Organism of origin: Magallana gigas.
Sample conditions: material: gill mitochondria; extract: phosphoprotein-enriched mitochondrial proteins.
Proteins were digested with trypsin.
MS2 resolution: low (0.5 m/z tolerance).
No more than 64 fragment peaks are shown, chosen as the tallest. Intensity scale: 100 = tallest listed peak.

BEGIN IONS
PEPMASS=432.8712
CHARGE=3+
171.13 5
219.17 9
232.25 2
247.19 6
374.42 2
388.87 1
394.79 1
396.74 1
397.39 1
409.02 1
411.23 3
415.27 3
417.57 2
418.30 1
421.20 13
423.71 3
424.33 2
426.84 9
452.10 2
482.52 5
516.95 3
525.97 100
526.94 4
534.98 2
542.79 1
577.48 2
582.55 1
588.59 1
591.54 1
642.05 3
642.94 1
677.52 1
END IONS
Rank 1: DMSSEMLKPMK
Conf.: 95%
Precursor mass error: -0.5 ppm
Matched intensity: 74%
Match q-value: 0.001
Protein: Mitochondria-eating protein C-terminal domain-containing protein (A0A8W8KSA7)
Species: Magallana gigas
Measured neutral mass: 1295.592 Da
Stretches of unproven order: D1-M2, E5-K11
Explained peaks:
- y9²⁺, 525.97
- b4, 421.20
- a2, 219.17
- precursor-H2O³⁺, 426.84
- b2, 247.19
- y8²⁺, 482.52
- y9-H2O²⁺, 516.95